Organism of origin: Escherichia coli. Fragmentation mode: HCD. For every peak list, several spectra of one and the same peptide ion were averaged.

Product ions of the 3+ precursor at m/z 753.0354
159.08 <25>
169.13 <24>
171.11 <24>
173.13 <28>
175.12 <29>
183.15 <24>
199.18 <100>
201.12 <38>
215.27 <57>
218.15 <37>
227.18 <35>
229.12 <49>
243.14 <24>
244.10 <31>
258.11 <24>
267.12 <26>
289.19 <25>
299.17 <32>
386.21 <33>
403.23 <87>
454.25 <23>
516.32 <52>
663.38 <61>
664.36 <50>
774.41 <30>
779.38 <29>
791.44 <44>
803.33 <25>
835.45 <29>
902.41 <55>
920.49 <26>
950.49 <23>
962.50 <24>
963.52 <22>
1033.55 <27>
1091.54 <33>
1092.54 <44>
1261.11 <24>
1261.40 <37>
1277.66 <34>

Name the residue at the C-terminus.
K (lysine).

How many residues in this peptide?
It has 20 residues.

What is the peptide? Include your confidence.
LGEHNIDVLEGN[Methylthio]EQFINAAK 0.99

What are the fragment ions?
ion	m/z
y2	218.15
y3	289.19
y4	403.23
y5	516.32
y6	663.38
y7	791.44
y8	920.49
b2	171.11
b7	779.38
y2-NH3	201.12
y4-NH3	386.21
y7-NH3	774.41
int ID	229.12
int LE	243.14
int EQ	258.11
int INA	299.17

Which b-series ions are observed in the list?
b2 and b7.

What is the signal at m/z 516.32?
m/z 516.32 = y5; the last 5 residues (INAAK), charge 1+.